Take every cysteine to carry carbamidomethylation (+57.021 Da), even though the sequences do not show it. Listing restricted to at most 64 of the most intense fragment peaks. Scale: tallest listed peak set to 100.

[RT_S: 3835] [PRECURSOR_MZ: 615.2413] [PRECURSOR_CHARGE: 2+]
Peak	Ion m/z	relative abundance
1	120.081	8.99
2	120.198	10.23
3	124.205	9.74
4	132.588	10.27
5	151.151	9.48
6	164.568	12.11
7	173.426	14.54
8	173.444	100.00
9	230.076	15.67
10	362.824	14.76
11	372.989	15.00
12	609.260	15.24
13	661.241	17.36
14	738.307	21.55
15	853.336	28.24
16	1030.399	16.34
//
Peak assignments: 609.26 = y5, 738.31 = y6 +E, 853.34 = y7 +D, 230.08 = b2 +DN, 120.08 = Imm-F
Peptide call: DNFDEMDTSR
Confidence: 0.90
Molecular formula: C48H72N14O22S
Calculated mass: 1228.4666 Da
Precursor error: +1.2 ppm
Matched intensity: 28%
Bond coverage: 4 of 9
Source protein: Tubulin gamma-1 chain (Tubg1, P83887)
Position in protein: 416-425
Taxon: Mus musculus
Measured neutral mass: 1228.468 Da

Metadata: The sample was prepared from Mus musculus. Sample conditions: material: testis lysate; treatment: SLX/SLXL1 antibody immunoprecipitation. Digestion was done with trypsin. Spectra were acquired by HCD fragmentation.